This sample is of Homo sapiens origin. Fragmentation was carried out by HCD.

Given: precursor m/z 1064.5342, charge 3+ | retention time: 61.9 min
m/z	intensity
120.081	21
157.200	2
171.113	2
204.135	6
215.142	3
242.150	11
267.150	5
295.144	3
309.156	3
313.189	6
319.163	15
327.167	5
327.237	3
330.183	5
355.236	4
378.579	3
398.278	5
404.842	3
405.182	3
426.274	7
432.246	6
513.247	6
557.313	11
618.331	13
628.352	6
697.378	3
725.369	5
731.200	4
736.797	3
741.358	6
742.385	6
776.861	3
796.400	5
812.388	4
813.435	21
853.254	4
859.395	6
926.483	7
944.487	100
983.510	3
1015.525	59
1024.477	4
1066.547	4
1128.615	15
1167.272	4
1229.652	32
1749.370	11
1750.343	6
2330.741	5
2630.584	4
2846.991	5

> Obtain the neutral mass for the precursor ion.
Using (m/z − 1.00728) × 3, the mass is 3190.581 Da.

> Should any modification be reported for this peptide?
No modification to report.

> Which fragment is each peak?
120.081: immonium F
171.113: GI internal
204.135: y2+
215.142: TL internal
242.150: b3+
267.150: FF-CO internal
295.144: FF internal
309.156: PTQ-H2O internal
319.163: y3+
327.167: PTQ internal
355.236: b4+
398.278: a5+
426.274: b5+
432.246: y4+
513.247: PTQW internal
557.313: b6+
618.331: y5+
628.352: b7+
725.369: b8-NH3+
741.358: PTQWLD internal
742.385: b8+
796.400: b9-NH3+
813.435: b9+
926.483: y8-H2O+
944.487: y8+
1015.525: y9+
1128.615: y10+
1229.652: y11+

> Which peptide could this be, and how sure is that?
AGILAMANAGPDTNGSQFFVTLAPTQWLDGK
Probability: 99%

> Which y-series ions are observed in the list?
y2, y3, y4, y5, y8, y9, y10 and y11.

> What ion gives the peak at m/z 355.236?
The ion observed at m/z 355.236 is b4+. It represents the first 4 residues (AGIL), charge 1+.